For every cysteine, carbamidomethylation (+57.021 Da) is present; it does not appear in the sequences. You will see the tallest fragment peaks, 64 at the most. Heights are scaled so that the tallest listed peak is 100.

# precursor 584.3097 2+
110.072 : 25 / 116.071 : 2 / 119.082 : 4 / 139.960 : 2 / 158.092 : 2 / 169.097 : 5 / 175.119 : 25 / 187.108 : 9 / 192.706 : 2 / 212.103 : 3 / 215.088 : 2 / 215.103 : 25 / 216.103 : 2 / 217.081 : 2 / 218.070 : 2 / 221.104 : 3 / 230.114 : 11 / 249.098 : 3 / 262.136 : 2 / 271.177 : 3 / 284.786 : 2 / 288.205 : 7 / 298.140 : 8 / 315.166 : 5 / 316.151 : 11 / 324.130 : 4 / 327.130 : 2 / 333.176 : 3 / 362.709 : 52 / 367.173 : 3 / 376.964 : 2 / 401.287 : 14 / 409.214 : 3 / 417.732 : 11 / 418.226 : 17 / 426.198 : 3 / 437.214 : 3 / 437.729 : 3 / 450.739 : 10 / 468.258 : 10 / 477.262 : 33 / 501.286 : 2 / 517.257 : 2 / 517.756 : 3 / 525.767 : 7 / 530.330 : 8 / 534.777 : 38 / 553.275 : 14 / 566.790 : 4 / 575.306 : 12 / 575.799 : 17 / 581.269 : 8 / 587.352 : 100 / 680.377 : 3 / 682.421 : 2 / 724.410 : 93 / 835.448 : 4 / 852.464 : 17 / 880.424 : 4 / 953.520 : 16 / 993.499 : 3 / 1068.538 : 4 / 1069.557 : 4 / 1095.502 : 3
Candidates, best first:
- VDTQHGEILR (0.99)
PTMs: none; Error: +0.4 ppm; Share of listed intensity explained: 89%; Organism: Homo sapiens
Peak annotations:
110.072 : 25 = imm(H) / 116.071 : 2 = ? / 119.082 : 4 = ? / 139.960 : 2 = ? / 158.092 : 2 = y1-17 / 169.097 : 5 = ? / 175.119 : 25 = y1 / 187.108 : 9 = a2 / 192.706 : 2 = ? / 212.103 : 3 = internal-TQ-18 / 215.088 : 2 = ? / 215.103 : 25 = b2 / 216.103 : 2 = ? / 217.081 : 2 = internal-DT / 218.070 : 2 = ? / 221.104 : 3 = ? / 230.114 : 11 = internal-TQ / 249.098 : 3 = ? / 262.136 : 2 = ? / 271.177 : 3 = y2-17 / 284.786 : 2 = ? / 288.205 : 7 = y2 / 298.140 : 8 = b3-18 / 315.166 : 5 = ? / 316.151 : 11 = b3 / 324.130 : 4 = internal-HGE / 327.130 : 2 = ? / 333.176 : 3 = ? / 362.709 : 52 = y6^2+ / 367.173 : 3 = internal-TQH / 376.964 : 2 = ? / 401.287 : 14 = y3 / 409.214 : 3 = ? / 417.732 : 11 = y7-18^2+ / 418.226 : 17 = y7-17^2+ / 426.198 : 3 = b4-18 / 437.214 : 3 = internal-HGEI / 437.729 : 3 = ? / 450.739 : 10 = ? / 468.258 : 10 = y8-18^2+ / 477.262 : 33 = y8^2+ / 501.286 : 2 = ? / 517.257 : 2 = ? / 517.756 : 3 = ? / 525.767 : 7 = y9-18^2+ / 530.330 : 8 = y4 / 534.777 : 38 = y9^2+ / 553.275 : 14 = a5 / 566.790 : 4 = ? / 575.306 : 12 = p-18^2+ / 575.799 : 17 = p-17^2+ / 581.269 : 8 = b5 / 587.352 : 100 = y5 / 680.377 : 3 = ? / 682.421 : 2 = ? / 724.410 : 93 = y6 / 835.448 : 4 = y7-17 / 852.464 : 17 = y7 / 880.424 : 4 = b8 / 953.520 : 16 = y8 / 993.499 : 3 = b9 / 1068.538 : 4 = y9 / 1069.557 : 4 = ? / 1095.502 : 3 = ?

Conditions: The biological source of the sample is Homo sapiens. Fragmentation was carried out by HCD.